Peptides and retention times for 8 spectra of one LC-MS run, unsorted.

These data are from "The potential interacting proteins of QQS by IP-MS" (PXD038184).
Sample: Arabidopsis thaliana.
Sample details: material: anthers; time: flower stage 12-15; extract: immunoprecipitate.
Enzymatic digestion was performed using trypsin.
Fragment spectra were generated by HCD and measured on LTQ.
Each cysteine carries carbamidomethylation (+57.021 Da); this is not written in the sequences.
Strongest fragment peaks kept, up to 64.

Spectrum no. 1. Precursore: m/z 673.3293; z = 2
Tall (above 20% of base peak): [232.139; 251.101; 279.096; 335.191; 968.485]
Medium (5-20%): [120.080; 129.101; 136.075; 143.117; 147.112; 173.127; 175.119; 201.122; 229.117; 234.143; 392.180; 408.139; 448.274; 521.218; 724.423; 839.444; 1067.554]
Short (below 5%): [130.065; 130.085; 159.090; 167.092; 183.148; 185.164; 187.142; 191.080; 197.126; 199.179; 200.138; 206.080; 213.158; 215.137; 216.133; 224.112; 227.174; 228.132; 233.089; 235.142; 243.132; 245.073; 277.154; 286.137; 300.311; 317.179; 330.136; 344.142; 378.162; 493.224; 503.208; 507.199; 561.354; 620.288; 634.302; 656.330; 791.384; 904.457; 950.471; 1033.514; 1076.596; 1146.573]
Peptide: DYVEDYLITSK [almost certain]
Ions assigned:
129.101	y(1)-H2O
130.085	y(1)-NH3
136.075	imm Y
147.112	y(1)
187.142	internal IT-CO
197.126	internal IT-H2O
199.179	internal LI-CO
201.122	internal VE-CO
215.137	internal IT
216.133	y(2)-H2O
227.174	internal LI
229.117	internal VE
234.143	y(2)
245.073	internal ED
251.101	a(2)
277.154	internal YL
279.096	b(2)
317.179	y(3)-H2O
335.191	y(3)
344.142	internal VED
378.162	b(3)
392.180	internal YVE
408.139	internal EDY
448.274	y(4)
507.199	b(4)
521.218	internal EDYL
561.354	y(5)
724.423	y(6)
839.444	y(7)
950.471	y(8)-H2O
968.485	y(8)
1067.554	y(9)
Recorded at 23.2 min

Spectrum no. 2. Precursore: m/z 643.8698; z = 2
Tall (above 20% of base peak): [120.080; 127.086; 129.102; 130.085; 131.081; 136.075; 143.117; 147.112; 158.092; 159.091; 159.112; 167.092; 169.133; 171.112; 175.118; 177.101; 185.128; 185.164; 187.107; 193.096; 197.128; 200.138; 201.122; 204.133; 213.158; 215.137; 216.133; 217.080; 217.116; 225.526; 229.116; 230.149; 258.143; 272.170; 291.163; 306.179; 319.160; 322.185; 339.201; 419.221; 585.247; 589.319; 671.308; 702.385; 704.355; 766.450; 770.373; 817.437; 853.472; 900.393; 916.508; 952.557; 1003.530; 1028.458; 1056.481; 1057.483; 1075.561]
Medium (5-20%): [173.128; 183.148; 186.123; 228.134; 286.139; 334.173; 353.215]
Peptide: LGLSVIDAVQSGK [almost certain]
Ions assigned:
129.102	y(1)-H2O
130.085	y(1)-NH3
143.117	a(2)
147.112	y(1)
171.112	b(2)
186.123	y(2)-H2O
187.107	y(2)-NH3
204.133	y(2)
258.143	internal GLS
286.139	internal DAV
291.163	y(3)
353.215	b(4)-H2O
419.221	y(4)
589.319	y(6)
704.355	y(7)
817.437	y(8)
916.508	y(9)
1003.530	y(10)
Recorded at 23.9 min

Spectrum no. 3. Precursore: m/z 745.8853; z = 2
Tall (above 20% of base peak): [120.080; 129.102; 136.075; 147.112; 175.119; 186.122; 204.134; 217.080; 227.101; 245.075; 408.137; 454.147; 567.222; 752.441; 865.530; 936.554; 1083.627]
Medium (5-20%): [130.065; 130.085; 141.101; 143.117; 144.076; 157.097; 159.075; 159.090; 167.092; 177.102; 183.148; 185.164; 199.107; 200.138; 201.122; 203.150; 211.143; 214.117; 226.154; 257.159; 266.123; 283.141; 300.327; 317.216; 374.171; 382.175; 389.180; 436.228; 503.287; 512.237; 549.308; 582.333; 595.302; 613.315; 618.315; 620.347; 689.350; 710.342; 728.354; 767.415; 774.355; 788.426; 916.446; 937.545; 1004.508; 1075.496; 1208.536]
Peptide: DEYFALGLHQIGK [almost certain]
Ions assigned:
120.080	imm F
129.102	y(1)-H2O
130.085	y(1)-NH3
136.075	imm Y
147.112	y(1)
186.122	y(2)-H2O
204.134	y(2)
217.080	a(2)
245.075	b(2)
266.123	internal HQ
317.216	y(3)
382.175	internal YFA
408.137	b(3)
436.228	internal GLHQ
582.333	y(5)
752.441	y(7)
865.530	y(8)
936.554	y(9)
1083.627	y(10)
Recorded at 23.2 min

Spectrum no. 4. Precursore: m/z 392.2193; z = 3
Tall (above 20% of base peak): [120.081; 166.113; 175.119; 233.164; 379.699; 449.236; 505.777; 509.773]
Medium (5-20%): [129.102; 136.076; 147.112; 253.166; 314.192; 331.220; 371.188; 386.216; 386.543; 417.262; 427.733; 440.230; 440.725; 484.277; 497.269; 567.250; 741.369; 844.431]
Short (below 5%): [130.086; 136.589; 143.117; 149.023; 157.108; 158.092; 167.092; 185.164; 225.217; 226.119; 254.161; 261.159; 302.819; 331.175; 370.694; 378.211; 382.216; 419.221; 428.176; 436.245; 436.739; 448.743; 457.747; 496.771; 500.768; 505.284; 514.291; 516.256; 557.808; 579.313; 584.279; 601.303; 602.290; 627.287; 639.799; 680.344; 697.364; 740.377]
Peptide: FIRPQSDRR [almost certain]
Ions assigned:
120.081	imm F
157.108	y(1)-H2O
158.092	y(1)-NH3
166.113	y(2) 2+
175.119	y(1)
226.119	internal PQ
233.164	a(2)
254.161	internal RP
261.159	b(2)
314.192	y(2)-NH3
331.175	y(5) 2+
331.220	y(2)
370.694	y(6)-H2O 2+
371.188	y(6)-NH3 2+
379.699	y(6) 2+
386.216	precursor-H2O 3+
386.543	precursor-NH3 3+
417.262	b(3)
428.176	internal PQSD
448.743	y(7)-H2O 2+
449.236	y(7)-NH3 2+
457.747	y(7) 2+
500.768	b(8) 2+
505.284	y(8)-H2O 2+
505.777	y(8)-NH3 2+
514.291	y(8) 2+
516.256	y(4)-NH3
584.279	internal PQSDR
740.377	y(6)-H2O
741.369	y(6)-NH3
844.431	b(7)
Recorded at 10.2 min

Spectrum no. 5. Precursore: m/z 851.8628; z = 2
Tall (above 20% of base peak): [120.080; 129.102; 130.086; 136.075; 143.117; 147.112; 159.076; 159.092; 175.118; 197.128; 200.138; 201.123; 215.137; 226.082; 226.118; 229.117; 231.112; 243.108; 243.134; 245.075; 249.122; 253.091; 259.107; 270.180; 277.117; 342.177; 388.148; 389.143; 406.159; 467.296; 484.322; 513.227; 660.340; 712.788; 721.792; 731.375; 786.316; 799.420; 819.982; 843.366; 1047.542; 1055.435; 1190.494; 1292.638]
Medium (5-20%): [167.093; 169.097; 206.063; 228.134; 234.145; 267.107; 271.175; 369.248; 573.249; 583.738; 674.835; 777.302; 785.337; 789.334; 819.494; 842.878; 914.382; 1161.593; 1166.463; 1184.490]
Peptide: EFEIEHEFEHDEL [almost certain]
Ions assigned:
120.080	imm F
243.134	y(2)-H2O
249.122	a(2)
259.107	b(2)-H2O
277.117	b(2)
388.148	b(3)-H2O
406.159	b(3)
513.227	y(4)
583.738	y(9)-H2O 2+
712.788	b(11)-H2O 2+
721.792	b(11) 2+
777.302	b(12)-H2O 2+
785.337	b(6)
786.316	b(12) 2+
789.334	y(6)
914.382	b(7)
1055.435	y(8)
1166.463	y(9)-H2O
1190.494	b(9)
Recorded at 23.2 min

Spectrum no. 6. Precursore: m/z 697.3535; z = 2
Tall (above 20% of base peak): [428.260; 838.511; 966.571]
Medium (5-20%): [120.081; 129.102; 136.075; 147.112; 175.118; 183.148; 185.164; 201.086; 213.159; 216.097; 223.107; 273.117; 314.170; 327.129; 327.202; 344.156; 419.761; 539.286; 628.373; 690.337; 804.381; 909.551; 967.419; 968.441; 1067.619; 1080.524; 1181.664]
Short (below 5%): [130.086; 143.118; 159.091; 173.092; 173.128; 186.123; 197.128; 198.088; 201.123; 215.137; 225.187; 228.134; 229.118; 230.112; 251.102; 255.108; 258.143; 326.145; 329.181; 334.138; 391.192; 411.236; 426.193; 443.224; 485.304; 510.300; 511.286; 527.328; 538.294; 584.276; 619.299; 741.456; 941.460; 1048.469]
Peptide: AELLYNAIDESR [almost certain]
Ions assigned:
136.075	imm Y
173.092	a(2)
175.118	y(1)
201.086	b(2)
314.170	b(3)
391.192	y(3)
619.299	y(5)
690.337	y(6)
804.381	y(7)
1080.524	y(9)
Probable second peptide in the scan: VLNTGAPITVPVGR (2+, m/z 697.41): b(2) 213.159, b(3) 327.202, y(4) 428.260, y(5) 527.328, y(6) 628.373, y(7) 741.456, y(8) 838.511, y(9) 909.551, y(10) 966.571, y(11) 1067.619, y(12) 1181.664
Recorded at 21.6 min

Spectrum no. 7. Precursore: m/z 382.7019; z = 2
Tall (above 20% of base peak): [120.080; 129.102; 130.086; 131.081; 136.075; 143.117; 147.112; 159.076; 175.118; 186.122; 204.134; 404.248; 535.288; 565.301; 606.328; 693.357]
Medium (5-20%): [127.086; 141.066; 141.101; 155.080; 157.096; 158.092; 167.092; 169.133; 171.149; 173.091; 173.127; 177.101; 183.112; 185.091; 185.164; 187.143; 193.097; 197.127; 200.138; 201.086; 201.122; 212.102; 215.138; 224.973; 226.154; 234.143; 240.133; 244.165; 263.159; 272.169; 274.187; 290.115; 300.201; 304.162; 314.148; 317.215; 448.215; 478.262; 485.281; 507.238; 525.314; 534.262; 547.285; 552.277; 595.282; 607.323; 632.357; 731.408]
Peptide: ASAMSLGK [almost certain]
Ions assigned:
129.102	y(1)-H2O
130.086	y(1)-NH3
131.081	a(2)
141.066	b(2)-H2O
147.112	y(1)
159.076	b(2)
186.122	y(2)-H2O
204.134	y(2)
212.102	b(3)-H2O
290.115	internal SAM
317.215	y(3)
404.248	y(4)
535.288	y(5)
606.328	y(6)
693.357	y(7)
Recorded at 12.5 min

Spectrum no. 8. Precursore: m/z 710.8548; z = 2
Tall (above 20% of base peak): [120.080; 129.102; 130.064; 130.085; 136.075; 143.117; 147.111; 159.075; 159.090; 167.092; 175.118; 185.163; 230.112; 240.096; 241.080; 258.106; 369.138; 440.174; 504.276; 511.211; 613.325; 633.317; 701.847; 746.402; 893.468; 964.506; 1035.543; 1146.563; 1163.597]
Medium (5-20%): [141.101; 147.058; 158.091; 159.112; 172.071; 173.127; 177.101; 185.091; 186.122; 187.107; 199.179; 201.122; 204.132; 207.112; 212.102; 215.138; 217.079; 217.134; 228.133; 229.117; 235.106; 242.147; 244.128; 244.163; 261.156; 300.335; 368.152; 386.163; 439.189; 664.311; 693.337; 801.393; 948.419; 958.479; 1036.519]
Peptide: QEQAAFIEEISR [almost certain]
Ions assigned:
120.080	imm F
158.091	y(1)-NH3
173.127	internal IS-CO
175.118	y(1)
201.122	internal IS
230.112	a(2)
240.096	b(2)-H2O
241.080	b(2)-NH3
258.106	b(2)
368.152	b(3)-H2O
369.138	b(3)-NH3
386.163	b(3)
439.189	b(4)-H2O
440.174	b(4)-NH3
504.276	y(4)
511.211	b(5)-NH3
633.317	y(5)
701.847	precursor-H2O 2+
746.402	y(6)
893.468	y(7)
964.506	y(8)
1035.543	y(9)
1146.563	y(10)-NH3
1163.597	y(10)
Recorded at 22.1 min